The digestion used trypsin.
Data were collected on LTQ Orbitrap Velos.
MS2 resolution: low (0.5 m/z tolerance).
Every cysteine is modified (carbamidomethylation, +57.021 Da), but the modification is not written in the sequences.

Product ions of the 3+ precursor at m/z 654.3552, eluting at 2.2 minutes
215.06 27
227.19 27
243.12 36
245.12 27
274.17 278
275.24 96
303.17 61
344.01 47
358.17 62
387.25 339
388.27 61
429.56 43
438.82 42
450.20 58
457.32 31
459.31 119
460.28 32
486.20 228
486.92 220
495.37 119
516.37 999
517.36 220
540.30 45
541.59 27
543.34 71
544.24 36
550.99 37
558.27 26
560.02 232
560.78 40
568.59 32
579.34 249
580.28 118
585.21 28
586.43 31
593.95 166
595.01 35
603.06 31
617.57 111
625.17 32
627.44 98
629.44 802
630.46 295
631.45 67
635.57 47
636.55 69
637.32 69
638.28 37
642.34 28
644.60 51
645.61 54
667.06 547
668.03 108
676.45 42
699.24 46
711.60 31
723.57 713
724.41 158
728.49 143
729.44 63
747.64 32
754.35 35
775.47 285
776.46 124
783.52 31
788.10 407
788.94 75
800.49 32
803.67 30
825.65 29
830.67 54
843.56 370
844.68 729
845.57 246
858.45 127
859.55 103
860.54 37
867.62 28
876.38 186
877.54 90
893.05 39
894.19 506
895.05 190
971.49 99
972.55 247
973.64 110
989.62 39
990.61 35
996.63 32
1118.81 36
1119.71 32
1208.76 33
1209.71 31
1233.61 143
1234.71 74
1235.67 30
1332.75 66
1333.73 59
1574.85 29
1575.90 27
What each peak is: {"274.17": "y2", "303.17": "b2", "387.25": "y3", "388.27": "y3 isotope", "450.20": "b3", "486.92": "y8++", "495.37": "b8++", "516.37": "y4", "517.36": "y4 isotope", "543.34": "y9++", "560.02": "b9++", "579.34": "b4", "580.28": "b4 isotope", "593.95": "y10++", "617.57": "b10++", "629.44": "y5", "630.46": "y5 isotope", "667.06": "b11++", "676.45": "b5", "723.57": "b12++", "728.49": "y6", "729.44": "y6 isotope", "775.47": "b6", "776.46": "b6 isotope", "788.10": "b13++", "843.56": "y7", "844.68": "b14++", "858.45": "b7-H2O", "876.38": "b7", "877.54": "b7 isotope", "894.19": "b15++", "971.49": "b8-H2O", "972.55": "y8", "973.64": "y8 isotope", "989.62": "b8", "1233.61": "b10", "1234.71": "b10 isotope", "1332.75": "b11", "1333.73": "b11 isotope", "1574.85": "b13", "1575.90": "b13 isotope"}
Best match: [Delta:H(2)C(2)]-LYFEPVTLEDVLEIVR
Certainty: 0.85
Modifications: an acetaldehyde adduct on the N-terminus
Calculated monoisotopic mass: 1960.0557 Da
Precursor error: -6.1 ppm
Explained intensity: 75%
Bond coverage: 14 of 15
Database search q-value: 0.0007
Observed mass: 1960.044 Da
Order taken from the database: L1-Y2